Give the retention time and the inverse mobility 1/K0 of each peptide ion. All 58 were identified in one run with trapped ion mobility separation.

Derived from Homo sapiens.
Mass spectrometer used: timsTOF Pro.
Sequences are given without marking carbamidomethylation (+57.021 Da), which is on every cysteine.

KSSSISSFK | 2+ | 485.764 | 10.9 min | 0.816
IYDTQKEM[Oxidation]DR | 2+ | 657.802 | 14.0 min | 0.940
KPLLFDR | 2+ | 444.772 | 31.5 min | 0.821
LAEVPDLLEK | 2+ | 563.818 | 61.2 min | 0.889
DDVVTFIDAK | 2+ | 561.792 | 59.5 min | 0.891
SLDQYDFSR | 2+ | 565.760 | 41.9 min | 0.876
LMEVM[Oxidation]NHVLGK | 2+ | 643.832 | 36.8 min | 0.945
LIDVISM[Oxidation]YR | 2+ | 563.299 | 56.9 min | 0.890
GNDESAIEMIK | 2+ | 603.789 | 45.3 min | 0.916
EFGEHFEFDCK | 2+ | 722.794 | 48.1 min | 0.996
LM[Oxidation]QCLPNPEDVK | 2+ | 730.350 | 45.7 min | 1.012
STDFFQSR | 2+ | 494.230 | 36.1 min | 0.810
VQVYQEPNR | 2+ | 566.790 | 25.7 min | 0.859
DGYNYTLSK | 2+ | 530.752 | 35.1 min | 0.871
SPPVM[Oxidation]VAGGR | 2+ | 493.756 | 23.0 min | 0.820
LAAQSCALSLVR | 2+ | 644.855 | 51.9 min | 0.938
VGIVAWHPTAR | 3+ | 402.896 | 42.1 min | 0.779
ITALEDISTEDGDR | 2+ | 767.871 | 49.1 min | 1.013
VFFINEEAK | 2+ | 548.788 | 51.7 min | 0.928
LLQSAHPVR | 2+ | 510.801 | 19.2 min | 0.878
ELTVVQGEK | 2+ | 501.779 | 28.5 min | 0.835
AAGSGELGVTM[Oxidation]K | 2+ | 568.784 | 24.2 min | 0.890
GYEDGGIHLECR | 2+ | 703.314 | 35.6 min | 1.018
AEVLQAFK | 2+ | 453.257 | 42.3 min | 0.807
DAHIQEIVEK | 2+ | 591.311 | 32.9 min | 0.940
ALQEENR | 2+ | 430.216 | 1.1 min | 0.771
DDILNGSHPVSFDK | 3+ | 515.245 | 50.0 min | 0.844
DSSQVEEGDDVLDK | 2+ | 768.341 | 39.5 min | 0.996
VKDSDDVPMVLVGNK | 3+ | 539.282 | 49.0 min | 0.762
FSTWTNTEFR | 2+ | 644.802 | 51.8 min | 0.946
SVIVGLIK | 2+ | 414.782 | 52.8 min | 0.774
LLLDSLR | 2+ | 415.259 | 56.6 min | 0.816
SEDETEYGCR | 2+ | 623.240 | 18.1 min | 0.898
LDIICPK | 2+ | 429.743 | 42.0 min | 0.813
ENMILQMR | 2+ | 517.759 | 48.1 min | 0.864
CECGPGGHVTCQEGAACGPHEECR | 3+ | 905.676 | 23.3 min | 0.968
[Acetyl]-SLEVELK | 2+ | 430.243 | 38.0 min | 0.841
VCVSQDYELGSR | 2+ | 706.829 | 39.7 min | 0.981
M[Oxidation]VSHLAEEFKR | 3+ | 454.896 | 26.2 min | 0.770
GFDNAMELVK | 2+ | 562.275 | 56.5 min | 0.885
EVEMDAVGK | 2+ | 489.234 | 28.9 min | 0.825
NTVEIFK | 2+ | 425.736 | 37.9 min | 0.813
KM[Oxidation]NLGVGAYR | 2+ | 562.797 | 23.2 min | 0.887
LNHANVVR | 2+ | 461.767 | 8.6 min | 0.818
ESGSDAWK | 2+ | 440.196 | 14.5 min | 0.792
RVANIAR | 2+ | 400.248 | 4.1 min | 0.781
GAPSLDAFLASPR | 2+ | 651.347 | 68.7 min | 0.979
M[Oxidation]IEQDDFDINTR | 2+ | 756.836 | 46.3 min | 0.998
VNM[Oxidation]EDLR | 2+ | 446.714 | 18.3 min | 0.823
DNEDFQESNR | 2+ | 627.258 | 20.5 min | 0.906
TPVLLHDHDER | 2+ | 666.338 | 21.7 min | 0.984
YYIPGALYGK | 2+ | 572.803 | 56.3 min | 0.888
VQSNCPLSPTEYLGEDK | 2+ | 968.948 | 57.2 min | 1.129
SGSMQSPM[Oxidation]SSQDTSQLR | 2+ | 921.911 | 28.4 min | 1.091
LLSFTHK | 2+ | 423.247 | 27.9 min | 0.799
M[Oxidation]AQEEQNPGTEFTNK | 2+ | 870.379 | 30.1 min | 1.055
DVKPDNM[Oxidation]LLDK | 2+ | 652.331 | 33.2 min | 0.966
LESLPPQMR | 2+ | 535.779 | 41.3 min | 0.864